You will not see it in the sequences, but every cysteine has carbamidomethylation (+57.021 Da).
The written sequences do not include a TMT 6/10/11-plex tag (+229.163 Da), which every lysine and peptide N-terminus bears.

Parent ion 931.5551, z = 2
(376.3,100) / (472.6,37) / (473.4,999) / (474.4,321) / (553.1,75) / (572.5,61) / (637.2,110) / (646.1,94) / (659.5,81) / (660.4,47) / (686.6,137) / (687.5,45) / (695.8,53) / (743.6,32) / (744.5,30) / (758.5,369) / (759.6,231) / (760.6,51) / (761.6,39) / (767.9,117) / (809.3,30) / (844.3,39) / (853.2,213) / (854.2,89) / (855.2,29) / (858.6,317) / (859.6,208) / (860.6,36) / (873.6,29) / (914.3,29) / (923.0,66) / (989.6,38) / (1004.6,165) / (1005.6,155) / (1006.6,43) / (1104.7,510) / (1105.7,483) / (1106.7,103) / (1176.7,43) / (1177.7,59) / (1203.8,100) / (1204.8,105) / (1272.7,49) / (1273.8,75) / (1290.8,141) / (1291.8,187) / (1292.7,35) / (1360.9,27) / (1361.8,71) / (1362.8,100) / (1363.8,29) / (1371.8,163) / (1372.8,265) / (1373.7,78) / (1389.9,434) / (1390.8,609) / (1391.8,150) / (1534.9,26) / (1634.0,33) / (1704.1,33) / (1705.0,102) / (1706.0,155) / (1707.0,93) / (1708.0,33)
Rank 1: VKGDMDVSVPK (prob. 0.99)
Mods: only the fixed ones
Formula: C74[13C]12H147N16[15N]3O23S
Calculated monoisotopic mass: 1861.0952 Da
Precursor error: +0.3 ppm
Matched intensity: 60%
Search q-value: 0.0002
Protein match: Neuroblast differentiation-associated protein AHNAK (AHNAK, Q09666)
Measured neutral mass: 1861.096 Da
Residues whose order the peaks leave open: none
Annotated peaks: y2+ = 473.4; b6+ = 1104.7; b9+ = 1389.9; y5+ = 758.5; y2+ isotope = 474.4; b4+ = 858.6; b9-NH3+ = 1372.8; y5+ isotope = 759.6; b4+ isotope = 859.6; y7+ = 1004.6; b9-H2O+ = 1371.8; b8+ = 1290.8; b2+ = 686.6; y10++ = 767.9; b7+ = 1203.8; y1+ = 376.3; b8++ = 646.1; y4+ = 659.5; b9-NH3+ isotope = 1373.7; b8-NH3+ = 1273.8; a9+ = 1361.8; y3+ = 572.5; b8-H2O+ = 1272.7; b2+ isotope = 687.5; y9+ = 1176.7; b5+ = 989.6; b3+ = 743.6; y6+ = 873.6

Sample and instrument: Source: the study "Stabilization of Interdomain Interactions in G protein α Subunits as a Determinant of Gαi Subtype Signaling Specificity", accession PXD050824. The sample was prepared from Homo sapiens. enzyme=trypsin. Recorded with CID fragmentation (instrument: Orbitrap Fusion). Expect fragment mass errors of up to 0.5 m/z.